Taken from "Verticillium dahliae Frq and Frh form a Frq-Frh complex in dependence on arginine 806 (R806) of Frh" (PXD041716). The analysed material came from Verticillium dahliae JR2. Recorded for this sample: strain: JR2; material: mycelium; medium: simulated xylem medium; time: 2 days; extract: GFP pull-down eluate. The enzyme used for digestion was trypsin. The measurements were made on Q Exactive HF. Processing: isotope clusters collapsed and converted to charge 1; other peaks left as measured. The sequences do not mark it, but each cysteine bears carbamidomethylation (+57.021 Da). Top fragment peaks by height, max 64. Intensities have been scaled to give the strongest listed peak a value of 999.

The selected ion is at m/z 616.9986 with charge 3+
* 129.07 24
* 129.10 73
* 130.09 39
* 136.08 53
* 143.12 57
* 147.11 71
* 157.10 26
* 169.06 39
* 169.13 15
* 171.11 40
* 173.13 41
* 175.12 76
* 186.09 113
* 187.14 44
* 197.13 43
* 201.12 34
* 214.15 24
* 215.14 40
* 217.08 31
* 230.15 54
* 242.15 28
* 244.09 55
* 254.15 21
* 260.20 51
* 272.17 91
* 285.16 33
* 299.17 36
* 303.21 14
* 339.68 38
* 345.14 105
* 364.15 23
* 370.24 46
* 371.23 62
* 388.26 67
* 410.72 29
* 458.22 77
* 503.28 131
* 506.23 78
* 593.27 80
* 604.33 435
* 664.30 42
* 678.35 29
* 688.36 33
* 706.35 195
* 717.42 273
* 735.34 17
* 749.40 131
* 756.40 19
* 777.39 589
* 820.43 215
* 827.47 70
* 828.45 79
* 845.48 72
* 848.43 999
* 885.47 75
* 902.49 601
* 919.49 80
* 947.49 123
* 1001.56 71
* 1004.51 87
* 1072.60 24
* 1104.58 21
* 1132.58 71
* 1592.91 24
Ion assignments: 147.11: y1 | 260.20: y2 | 388.26: y3 | 503.28: y4 | 604.33: y5 | 717.42: y6 | 845.48: y7 | 902.49: y8 | 1001.56: y9 | 1072.60: y10 | 506.23: b4 | 593.27: b5 | 706.35: b6 | 777.39: b7 | 848.43: b8 | 947.49: b9 | 1004.51: b10 | 1132.58: b11 | 129.10: y1-H2O | 130.09: y1-NH3 | 370.24: y3-H2O | 371.23: y3-NH3 | 827.47: y7-H2O | 828.45: y7-NH3 | 885.47: y8-NH3 | 756.40: y15-H2O²⁺ | 678.35: a6 | 749.40: a7 | 820.43: a8 | 919.49: a9 | 1104.58: a11 | 143.12: int AV-CO | 157.10: int VG | 171.11: int AV | 173.13: int SL-CO | 186.09: int GQ | 187.14: int IT-CO | 197.13: int IT-H2O | 201.12: int SL | 214.15: int QI-CO | 215.14: int IT | 217.08: int TD | 242.15: int QI | 244.09: int DQ | 285.16: int VGQ | 299.17: int GQI | 345.14: int TDQ | 458.22: int QITD | 136.08: immonium Y
Sequences that fit: {"YRADSLAAVGQITDQLK": "99%"}
Elemental formula: C80H133N23O27
Monoisotopic mass: 1847.9741 Da
Intensity explained: 92%
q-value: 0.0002
Source protein: Uncharacterized protein (BJF96_g3216, A0A2J8F4F9)
Taxon: Verticillium dahliae